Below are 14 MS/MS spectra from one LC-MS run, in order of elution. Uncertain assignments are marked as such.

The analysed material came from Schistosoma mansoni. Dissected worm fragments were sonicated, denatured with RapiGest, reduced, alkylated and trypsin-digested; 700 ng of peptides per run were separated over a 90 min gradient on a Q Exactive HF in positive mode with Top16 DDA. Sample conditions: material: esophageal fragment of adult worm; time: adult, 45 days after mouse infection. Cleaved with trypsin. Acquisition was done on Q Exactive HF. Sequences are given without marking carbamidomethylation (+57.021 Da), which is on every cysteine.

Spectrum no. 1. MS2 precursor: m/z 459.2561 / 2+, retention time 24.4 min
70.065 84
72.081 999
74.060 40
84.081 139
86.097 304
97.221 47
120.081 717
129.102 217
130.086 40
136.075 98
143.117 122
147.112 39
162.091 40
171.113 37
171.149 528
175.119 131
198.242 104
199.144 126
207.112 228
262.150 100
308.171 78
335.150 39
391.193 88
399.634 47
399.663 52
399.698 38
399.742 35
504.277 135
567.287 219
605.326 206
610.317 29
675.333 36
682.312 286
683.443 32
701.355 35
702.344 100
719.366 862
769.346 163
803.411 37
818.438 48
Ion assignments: y1 +R at 175.119, y2 +S at 262.150, y3 +E at 391.193, y4 +L at 504.277, y5 +T at 605.326, y6 +N at 719.366, y7 +V at 818.438, b2 +VV at 199.144, y6-H2O at 701.355, y6-NH3 at 702.344, a2 at 171.149, V immonium at 72.081, T immonium at 74.060, L/I immonium at 86.097
Possible identities:
1. VVNTLESR	very strong
Molecular formula: C38H68N12O14
Mass error: -0.2 ppm
Explained intensity: 55%
Backbone bonds with an ion: 7 of 7
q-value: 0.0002
Protein's organism: Schistosoma mansoni
Neutral mass: 916.498 Da

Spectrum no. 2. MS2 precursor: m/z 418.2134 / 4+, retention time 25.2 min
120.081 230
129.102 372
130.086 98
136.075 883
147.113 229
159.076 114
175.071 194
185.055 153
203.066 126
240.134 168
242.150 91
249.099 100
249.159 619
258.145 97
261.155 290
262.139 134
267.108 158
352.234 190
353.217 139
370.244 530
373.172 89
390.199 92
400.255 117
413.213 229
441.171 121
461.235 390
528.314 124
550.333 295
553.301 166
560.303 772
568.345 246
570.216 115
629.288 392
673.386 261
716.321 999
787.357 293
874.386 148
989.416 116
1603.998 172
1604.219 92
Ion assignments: y1 +K at 147.113, y3 +HE at 413.213, y5 +SE at 629.288, y6 +S at 716.321, y7 +A at 787.357, y8 +S at 874.386, y9 +D at 989.416, b3 +KQI at 370.244, b5 +PT at 568.345, y1-H2O at 129.102, y1-NH3 at 130.086, y2-H2O at 258.145, b2-NH3 at 240.134, b2-H2O++ at 120.081, b3-H2O at 352.234, b3-NH3 at 353.217, b5-H2O at 550.333, int. SA at 159.076, int. SS at 175.071, int. DS-H2O at 185.055, int. DS at 203.066, int. QI at 242.150, int. EH-H2O at 249.099, int. EH at 267.108, int. SSEH at 441.171
Possible identities:
1. KQIPTLDSASSEHEK	very strong
Molecular formula: C70H116N20O27
Mass error: -4.4 ppm
Explained intensity: 57%
Backbone bonds with an ion: 9 of 14
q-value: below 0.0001
Protein's organism: Schistosoma mansoni
Neutral mass: 1668.824 Da

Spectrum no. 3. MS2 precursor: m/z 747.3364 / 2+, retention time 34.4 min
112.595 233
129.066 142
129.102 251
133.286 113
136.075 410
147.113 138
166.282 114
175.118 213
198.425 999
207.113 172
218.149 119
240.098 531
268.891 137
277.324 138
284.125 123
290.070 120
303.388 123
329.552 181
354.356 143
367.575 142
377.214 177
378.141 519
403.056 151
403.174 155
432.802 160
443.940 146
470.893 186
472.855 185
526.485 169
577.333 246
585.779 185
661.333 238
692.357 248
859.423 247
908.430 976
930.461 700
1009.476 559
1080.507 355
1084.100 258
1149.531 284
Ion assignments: y1 +R at 175.118, y3 +TT at 377.214, y5 +SI at 577.333, y6 +D at 692.357, y8 +SE at 908.430, y9 +T at 1009.476, y10 +A at 1080.507, b2 +(pyro)-QQ at 240.098, y11-H2O at 1149.531
Possible identities:
1. (pyro)-QQSSATSEDSITTR	very strong
Molecular formula: C58H96N18O28
Mass error: -3.9 ppm
Explained intensity: 34%
Backbone bonds with an ion: 8 of 13
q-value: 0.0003
Neutral mass: 1492.658 Da

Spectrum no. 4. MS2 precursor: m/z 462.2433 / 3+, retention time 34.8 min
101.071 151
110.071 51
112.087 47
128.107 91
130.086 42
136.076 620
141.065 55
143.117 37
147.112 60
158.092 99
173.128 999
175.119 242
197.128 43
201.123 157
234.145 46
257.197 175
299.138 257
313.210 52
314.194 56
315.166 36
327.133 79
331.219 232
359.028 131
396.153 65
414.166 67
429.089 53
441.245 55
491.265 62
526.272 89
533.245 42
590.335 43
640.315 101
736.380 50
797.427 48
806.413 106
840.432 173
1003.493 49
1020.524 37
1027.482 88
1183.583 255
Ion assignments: y1 +K at 147.112, y4 +ACI at 491.265, y5 +V at 590.335, y1-NH3 at 130.086, b2-H2O at 141.065, H immonium at 110.071
Possible identities:
1. TGPHTSLTVACIK	strong
2. TVYYSINPDRR with an M+1 precursor	very weak
Molecular formula: C59H101N17O19S
Mass error: -7.2 ppm
Explained intensity: 6%
Backbone bonds with an ion: 3 of 12
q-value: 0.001
Neutral mass: 1383.708 Da

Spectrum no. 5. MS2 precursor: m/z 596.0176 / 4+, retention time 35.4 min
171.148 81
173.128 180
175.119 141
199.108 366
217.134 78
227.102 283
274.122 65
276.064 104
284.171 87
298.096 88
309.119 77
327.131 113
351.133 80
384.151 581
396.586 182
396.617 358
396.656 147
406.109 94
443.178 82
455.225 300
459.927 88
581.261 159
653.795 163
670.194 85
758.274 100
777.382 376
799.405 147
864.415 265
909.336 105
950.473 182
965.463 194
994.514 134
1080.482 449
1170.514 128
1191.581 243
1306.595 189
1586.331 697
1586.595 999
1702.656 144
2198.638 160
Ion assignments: y2 +HK at 284.171, y4 +HC at 581.261, y6 +PV at 777.382, y7 +S at 864.415, y9 +SE at 1080.482, y11 +PE at 1306.595, y11++ at 653.795, b2 +IC at 274.122, b7-H2O at 758.274, int. PESE at 443.178
Possible identities:
1. ICDENSGVSLPESESPVHCHK	strong
Molecular formula: C97H153N29O37S2
Mass error: -0.4 ppm
Explained intensity: 23%
Backbone bonds with an ion: 7 of 20
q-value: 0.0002
Protein's organism: Schistosoma mansoni
Neutral mass: 2380.041 Da

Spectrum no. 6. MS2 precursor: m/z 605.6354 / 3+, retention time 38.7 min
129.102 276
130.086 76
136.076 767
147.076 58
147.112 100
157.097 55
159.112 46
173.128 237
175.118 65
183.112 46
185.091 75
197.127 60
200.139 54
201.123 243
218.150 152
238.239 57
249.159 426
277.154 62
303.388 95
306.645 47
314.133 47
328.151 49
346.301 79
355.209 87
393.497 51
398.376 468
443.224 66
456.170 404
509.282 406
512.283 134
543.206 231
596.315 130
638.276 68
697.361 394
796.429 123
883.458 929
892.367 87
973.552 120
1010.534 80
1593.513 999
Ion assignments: y1 +K at 147.112, y2 +A at 218.150, y3 +H at 355.209, y5 +PG at 509.282, y6 +S at 596.315, y7 +T at 697.361, y8 +V at 796.429, y9 +S at 883.458, b2 +LY at 277.154, y1-H2O at 129.102, y1-NH3 at 130.086, y2-H2O at 200.139, y2-NH3 at 201.123, b4-H2O at 443.224, a2 at 249.159, int. SP-CO at 157.097, int. SP at 185.091, int. SPE at 314.133, int. PEND at 456.170, Y immonium at 136.076
Possible identities:
1. LYSPENDISVTSPGHAK	very strong
Molecular formula: C79H123N21O28
Mass error: -0.1 ppm
Explained intensity: 61%
Backbone bonds with an ion: 9 of 16
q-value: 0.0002
Protein's organism: Schistosoma mansoni
Neutral mass: 1813.884 Da

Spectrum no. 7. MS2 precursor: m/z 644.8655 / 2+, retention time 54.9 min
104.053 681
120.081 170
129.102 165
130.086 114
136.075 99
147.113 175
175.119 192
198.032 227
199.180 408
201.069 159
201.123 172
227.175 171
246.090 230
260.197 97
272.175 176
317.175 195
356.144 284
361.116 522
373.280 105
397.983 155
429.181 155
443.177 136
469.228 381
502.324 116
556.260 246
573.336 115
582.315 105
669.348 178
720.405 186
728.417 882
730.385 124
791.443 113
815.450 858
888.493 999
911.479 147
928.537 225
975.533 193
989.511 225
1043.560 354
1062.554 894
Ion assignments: y1 +R at 175.119, y5 at 573.336, y6 +F at 720.405, y7 +A at 791.443, y8 +P at 888.493, y9 +S at 975.533, y10 +S at 1062.554, b2 +LL at 227.175, a2 at 199.180, F immonium at 120.081
Possible identities:
1. LLSSPAFVEAVR	very strong
Molecular formula: C59H97N15O17
Mass error: -1.7 ppm
Explained intensity: 31%
Backbone bonds with an ion: 7 of 11
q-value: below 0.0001
Neutral mass: 1287.716 Da
Probable second peptide in the scan: MNDLSPEELIK/2 at m/z 644.83, with y1 at 147.113, b2 at 246.090, y2 at 260.197, b3 at 361.116, y3 at 373.280, y4 at 502.324, y6 at 728.417, y7 at 815.450, y8 at 928.537, y9 at 1043.560

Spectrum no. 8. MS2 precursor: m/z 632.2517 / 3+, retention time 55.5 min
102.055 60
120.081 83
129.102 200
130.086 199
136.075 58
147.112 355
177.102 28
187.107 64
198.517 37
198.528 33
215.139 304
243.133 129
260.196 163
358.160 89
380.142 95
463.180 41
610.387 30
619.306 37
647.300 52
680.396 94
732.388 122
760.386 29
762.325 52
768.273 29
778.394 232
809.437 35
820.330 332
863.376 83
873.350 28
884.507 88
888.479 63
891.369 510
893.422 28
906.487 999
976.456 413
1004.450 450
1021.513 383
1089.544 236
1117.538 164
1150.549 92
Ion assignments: y6 at 768.273, a2 at 177.102, E immonium at 102.055, F immonium at 120.081
Possible identities:
1. GFLTSDDMIM(ox)CSECGR	weak
2. GFLTSDDM(ox)IMCSECGR	very weak
Neutral mass: 1893.733 Da

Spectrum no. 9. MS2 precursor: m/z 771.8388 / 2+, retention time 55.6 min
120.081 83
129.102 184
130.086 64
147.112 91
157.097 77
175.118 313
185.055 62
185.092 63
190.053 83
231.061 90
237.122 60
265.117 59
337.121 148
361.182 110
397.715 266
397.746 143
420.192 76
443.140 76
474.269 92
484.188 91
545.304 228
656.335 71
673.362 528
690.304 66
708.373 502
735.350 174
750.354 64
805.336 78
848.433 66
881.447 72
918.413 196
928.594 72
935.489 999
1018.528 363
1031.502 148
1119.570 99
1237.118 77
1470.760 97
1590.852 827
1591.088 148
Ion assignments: y1 +R at 175.118, y3 +AD at 361.182, y4 +L at 474.269, y5 +A at 545.304, y6 +Q at 673.362, y8 +YV at 935.489, b2 +DD at 231.061, y6-NH3 at 656.335, y9-CH4SO at 1018.528, b4-H2O at 443.140
Possible identities:
1. DDETM(ox)YVQALADR	very strong
Molecular formula: C63H99N17O26S
Mass error: -2.4 ppm
Explained intensity: 40%
Backbone bonds with an ion: 7 of 12
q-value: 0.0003
Protein's organism: Schistosoma mansoni
Neutral mass: 1541.663 Da

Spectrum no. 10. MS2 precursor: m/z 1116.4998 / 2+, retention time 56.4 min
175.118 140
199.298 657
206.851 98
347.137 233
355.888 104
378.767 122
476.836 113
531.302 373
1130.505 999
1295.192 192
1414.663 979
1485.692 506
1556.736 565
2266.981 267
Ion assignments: y1 +R at 175.118, y4 +LGW at 531.302, y9 at 1130.505, y12 +GLN at 1414.663, y13 +A at 1485.692, y14 +A at 1556.736, b3 +M(ox)AQ at 347.137
Possible identities:
1. M(ox)AQEAEAAGLNPEEEDLGWR	strong
Molecular formula: C93H142N26O36S
Mass error: +2.2 ppm
Explained intensity: 71%
Backbone bonds with an ion: 7 of 19
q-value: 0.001
Neutral mass: 2230.985 Da

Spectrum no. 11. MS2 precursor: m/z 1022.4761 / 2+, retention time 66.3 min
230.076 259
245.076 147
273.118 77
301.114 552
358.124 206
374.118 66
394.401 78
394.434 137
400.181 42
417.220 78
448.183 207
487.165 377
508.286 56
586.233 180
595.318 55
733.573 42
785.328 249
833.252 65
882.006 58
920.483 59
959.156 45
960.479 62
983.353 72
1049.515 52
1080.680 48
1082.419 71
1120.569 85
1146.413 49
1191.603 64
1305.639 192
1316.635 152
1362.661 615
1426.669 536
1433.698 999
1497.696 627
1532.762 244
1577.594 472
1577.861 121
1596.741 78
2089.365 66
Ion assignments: y4 at 508.286, y5 +S at 595.318, y14 at 1426.669, y15 +A at 1497.696, b2 +ND at 230.076, b3 +A at 301.114, b4 +F at 448.183, y8-CH4SO at 920.483, y11-CH4SO at 1191.603, y13-CH4SO at 1305.639, y14-CH4SO at 1362.661, y15-CH4SO at 1433.698, y16-CH4SO at 1532.762, a3 at 273.118
Possible identities:
1. NDAFVAGGGAAEM(ox)ELSGYLR	strong
Molecular formula: C87H134N24O31S
Mass error: +0.4 ppm
Explained intensity: 59%
Backbone bonds with an ion: 7 of 19
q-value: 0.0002
Protein's organism: Schistosoma mansoni
Neutral mass: 2042.938 Da

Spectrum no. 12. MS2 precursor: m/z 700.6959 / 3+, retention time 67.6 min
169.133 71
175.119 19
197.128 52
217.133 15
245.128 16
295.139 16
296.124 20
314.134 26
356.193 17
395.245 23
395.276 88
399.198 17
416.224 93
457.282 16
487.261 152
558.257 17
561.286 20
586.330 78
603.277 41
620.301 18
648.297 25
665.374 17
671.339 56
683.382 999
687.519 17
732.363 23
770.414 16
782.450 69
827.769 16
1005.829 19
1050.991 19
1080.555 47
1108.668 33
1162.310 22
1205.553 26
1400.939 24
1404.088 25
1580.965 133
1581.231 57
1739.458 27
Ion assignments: y1 +R at 175.119, y4 +PSG at 416.224, y5 +A at 487.261, y6 +V at 586.330, y7 +P at 683.382, y8 +V at 782.450, b6 at 648.297, b11 at 1205.553, y4-NH3 at 399.198, y7-H2O at 665.374, a6 at 620.301, int. VP-CO at 169.133, int. VP at 197.128, int. PF-CO at 217.133, int. PF at 245.128, int. PES-H2O at 296.124, int. PES at 314.134, int. PFLV at 457.282, int. PESPF at 558.257, int. PESPFL at 671.339
Possible identities:
1. YGGQEIPESPFLVPVAPSGR	strong
Molecular formula: C96H146N24O29
Mass error: -1.4 ppm
Explained intensity: 73%
Backbone bonds with an ion: 8 of 19
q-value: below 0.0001
Neutral mass: 2099.066 Da

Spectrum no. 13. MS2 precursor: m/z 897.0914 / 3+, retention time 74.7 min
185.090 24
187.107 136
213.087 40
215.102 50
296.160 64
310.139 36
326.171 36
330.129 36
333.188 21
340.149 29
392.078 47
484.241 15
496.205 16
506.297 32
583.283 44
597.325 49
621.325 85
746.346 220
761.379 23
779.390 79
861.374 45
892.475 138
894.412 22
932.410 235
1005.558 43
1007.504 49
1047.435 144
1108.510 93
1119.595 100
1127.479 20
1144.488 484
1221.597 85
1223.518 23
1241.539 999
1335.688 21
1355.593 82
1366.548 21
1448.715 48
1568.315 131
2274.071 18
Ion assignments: y3 +SAR at 333.188, y5 +SY at 583.283, y6 +Y at 746.346, y7 +D at 861.374, y8 +A at 932.410, y9 +D at 1047.435, y10 +P at 1144.488, y11 +P at 1241.539, y12 +N at 1355.593, b2 +DV at 215.102, b3 +D at 330.129, b11 at 1108.510, b12 +L at 1221.597, b14 +LN at 1448.715, a2 at 187.107, int. DP-CO at 185.090, int. DP at 213.087, int. PPT at 296.160, int. DPP at 310.139, int. PLD at 326.171, int. PLDSA at 484.241, int. PPDAD at 496.205, int. PPTPL at 506.297, int. PLDSAL at 597.325, int. PPTPLD at 621.325
Possible identities:
1. DVDPPTPLDSALLNPPDADYSYSAR	very strong
Molecular formula: C118H177N29O43
Mass error: -1.2 ppm
Explained intensity: 80%
Backbone bonds with an ion: 13 of 24
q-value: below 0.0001
Protein's organism: Schistosoma mansoni
Neutral mass: 2688.252 Da

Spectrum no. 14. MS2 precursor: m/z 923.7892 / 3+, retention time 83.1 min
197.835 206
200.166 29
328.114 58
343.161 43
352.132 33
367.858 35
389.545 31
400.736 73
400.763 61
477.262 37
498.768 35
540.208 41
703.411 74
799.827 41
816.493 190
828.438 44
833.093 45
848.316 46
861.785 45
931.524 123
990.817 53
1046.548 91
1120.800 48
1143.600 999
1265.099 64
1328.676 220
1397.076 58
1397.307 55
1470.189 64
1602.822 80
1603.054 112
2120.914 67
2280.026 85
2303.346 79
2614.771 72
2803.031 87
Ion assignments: y6 at 703.411, y7 +L at 816.493, y8 +D at 931.524, y9 +D at 1046.548, y10 +P at 1143.600, y12 +NA at 1328.676, b4 at 343.161, int. PDD at 328.114, int. GFM(ox) at 352.132
Possible identities:
1. VGADFQPIGFM(ox)VYNAPDDLNTLLSR	strong
Molecular formula: C124H189N31O39S
Mass error: -0.8 ppm
Explained intensity: 52%
Backbone bonds with an ion: 7 of 24
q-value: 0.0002
Neutral mass: 2768.346 Da